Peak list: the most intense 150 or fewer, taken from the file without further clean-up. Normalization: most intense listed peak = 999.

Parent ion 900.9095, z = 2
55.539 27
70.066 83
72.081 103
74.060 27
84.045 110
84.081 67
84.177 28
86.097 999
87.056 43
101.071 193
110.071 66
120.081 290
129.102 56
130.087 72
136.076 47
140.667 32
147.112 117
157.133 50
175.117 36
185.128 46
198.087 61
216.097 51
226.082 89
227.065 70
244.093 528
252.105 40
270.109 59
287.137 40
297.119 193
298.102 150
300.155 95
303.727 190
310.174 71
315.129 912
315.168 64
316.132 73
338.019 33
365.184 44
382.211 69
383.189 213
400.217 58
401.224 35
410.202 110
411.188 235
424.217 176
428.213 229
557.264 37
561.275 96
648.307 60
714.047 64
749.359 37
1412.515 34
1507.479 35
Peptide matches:
* QDALFSNFETSHNYK	99%
Modifications: none
Chemical formula: C80H113N21O27
Calculated mass: 1799.8115 Da
Intensity explained: 81%
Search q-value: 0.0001
Neutral mass: 1799.804 Da
Residues whose order the peaks leave open: Q1-D2, F5-E9
Fragment ions:
147.112	y1
310.174	y2
424.217	y3
561.275	y4
648.307	y5
749.359	y6
244.093	b2
315.129	b3
428.213	b4
129.102	y1-18
130.087	y1-17
226.082	b2-18
227.065	b2-17
297.119	b3-18
298.102	b3-17
410.202	b4-18
411.188	b4-17
557.264	b5-18
101.071	a1
216.097	a2
287.137	a3
400.217	a4
157.133	internal-AL-28
185.128	internal-AL
300.155	internal-DAL
74.060	imm(T)
84.045	imm(E-18)
84.081	imm(K-17)
86.097	imm(L/I)
87.056	imm(N)
110.071	imm(H)
120.081	imm(F)
136.076	imm(Y)
316.132	b3 M+1

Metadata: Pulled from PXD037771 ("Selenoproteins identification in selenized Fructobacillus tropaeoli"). This sample is of Fructobacillus tropaeoli origin. The sample: strain: CRL 2034; material: cell-free extract; medium: MRSf; time: 24 h growth; extract: size-exclusion chromatography selenium peak fraction, trypsin digest. The protein sample was treated with trypsin for digestion. Mass spectrometer: Q Exactive HF. Fragmentation method: HCD.